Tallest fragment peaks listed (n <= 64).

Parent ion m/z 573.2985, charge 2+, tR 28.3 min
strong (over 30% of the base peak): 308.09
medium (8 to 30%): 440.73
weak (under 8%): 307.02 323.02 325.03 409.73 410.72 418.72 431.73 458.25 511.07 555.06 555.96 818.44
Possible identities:
1. ETPPAALMTSK (confidence 60%)
2. none of these (confidence 40%)
Peak assignments:
y8++	409.73
y9++	458.25
y8	818.44

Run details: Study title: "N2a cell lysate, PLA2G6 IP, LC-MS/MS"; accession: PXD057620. Organism(s): Mus musculus. Conditions of this sample: strain: N2a; material: cell lysate; treatment: PLA2G6 antibody pull-down; medium: DMEM with 10% fetal bovine serum; extract: co-immunoprecipitation, in-gel trypsin digest. The enzyme used for digestion was trypsin. The instrument in this experiment was Q Exactive; ions were fragmented by HCD.